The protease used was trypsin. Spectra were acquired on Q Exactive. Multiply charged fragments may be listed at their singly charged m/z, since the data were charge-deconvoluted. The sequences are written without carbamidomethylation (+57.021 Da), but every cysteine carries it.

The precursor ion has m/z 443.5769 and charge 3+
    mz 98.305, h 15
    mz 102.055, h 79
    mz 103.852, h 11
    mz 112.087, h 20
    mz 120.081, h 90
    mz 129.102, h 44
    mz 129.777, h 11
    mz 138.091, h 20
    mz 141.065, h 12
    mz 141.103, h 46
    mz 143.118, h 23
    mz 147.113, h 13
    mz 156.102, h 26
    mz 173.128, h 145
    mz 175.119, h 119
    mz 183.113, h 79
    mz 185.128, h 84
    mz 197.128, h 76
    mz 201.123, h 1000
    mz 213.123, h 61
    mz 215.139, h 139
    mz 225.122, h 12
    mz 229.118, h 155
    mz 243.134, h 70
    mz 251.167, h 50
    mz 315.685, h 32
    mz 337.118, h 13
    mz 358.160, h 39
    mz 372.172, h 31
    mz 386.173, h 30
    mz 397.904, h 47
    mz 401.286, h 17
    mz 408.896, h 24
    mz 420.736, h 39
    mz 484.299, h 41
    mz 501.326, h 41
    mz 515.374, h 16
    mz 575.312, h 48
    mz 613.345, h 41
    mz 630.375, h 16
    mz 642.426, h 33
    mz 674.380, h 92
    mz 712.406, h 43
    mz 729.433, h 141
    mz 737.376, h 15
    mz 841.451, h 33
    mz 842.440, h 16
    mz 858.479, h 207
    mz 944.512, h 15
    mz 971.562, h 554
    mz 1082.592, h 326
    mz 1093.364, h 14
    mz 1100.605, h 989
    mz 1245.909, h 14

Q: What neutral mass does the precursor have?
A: 1327.709 Da, found by subtracting 1.00728 from the m/z and multiplying the difference by 3.

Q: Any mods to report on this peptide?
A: Modifications to report: none.

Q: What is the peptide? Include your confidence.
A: DLEIEVEGLRR (prob. 99%)

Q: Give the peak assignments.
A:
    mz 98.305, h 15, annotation n/a
    mz 102.055, h 79, annotation imm E
    mz 103.852, h 11, annotation n/a
    mz 112.087, h 20, annotation imm R-NH3
    mz 120.081, h 90, annotation n/a
    mz 129.102, h 44, annotation n/a
    mz 129.777, h 11, annotation n/a
    mz 138.091, h 20, annotation n/a
    mz 141.065, h 12, annotation n/a
    mz 141.103, h 46, annotation n/a
    mz 143.118, h 23, annotation n/a
    mz 147.113, h 13, annotation n/a
    mz 156.102, h 26, annotation n/a
    mz 173.128, h 145, annotation n/a
    mz 175.119, h 119, annotation y_1
    mz 183.113, h 79, annotation n/a
    mz 185.128, h 84, annotation n/a
    mz 197.128, h 76, annotation n/a
    mz 201.123, h 1000, annotation a_2
    mz 213.123, h 61, annotation n/a
    mz 215.139, h 139, annotation internal LE-CO
    mz 225.122, h 12, annotation internal LE-H2O
    mz 229.118, h 155, annotation b_2
    mz 243.134, h 70, annotation internal LE
    mz 251.167, h 50, annotation y_4²⁺
    mz 315.685, h 32, annotation y_5²⁺
    mz 337.118, h 13, annotation n/a
    mz 358.160, h 39, annotation b_3
    mz 372.172, h 31, annotation n/a
    mz 386.173, h 30, annotation n/a
    mz 397.904, h 47, annotation n/a
    mz 401.286, h 17, annotation n/a
    mz 408.896, h 24, annotation n/a
    mz 420.736, h 39, annotation y_7-H2O²⁺
    mz 484.299, h 41, annotation y_4-NH3
    mz 501.326, h 41, annotation y_4
    mz 515.374, h 16, annotation n/a
    mz 575.312, h 48, annotation n/a
    mz 613.345, h 41, annotation y_5-NH3
    mz 630.375, h 16, annotation n/a
    mz 642.426, h 33, annotation n/a
    mz 674.380, h 92, annotation n/a
    mz 712.406, h 43, annotation y_6-NH3
    mz 729.433, h 141, annotation y_6
    mz 737.376, h 15, annotation n/a
    mz 841.451, h 33, annotation y_7-NH3
    mz 842.440, h 16, annotation n/a
    mz 858.479, h 207, annotation y_7
    mz 944.512, h 15, annotation n/a
    mz 971.562, h 554, annotation y_8
    mz 1082.592, h 326, annotation y_9-H2O
    mz 1093.364, h 14, annotation n/a
    mz 1100.605, h 989, annotation y_9
    mz 1245.909, h 14, annotation n/a

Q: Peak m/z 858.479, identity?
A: m/z 858.479 represents y_7, namely the last 7 residues (EVEGLRR), charge 1+.

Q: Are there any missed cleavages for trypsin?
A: 1; cleavage was missed after R10.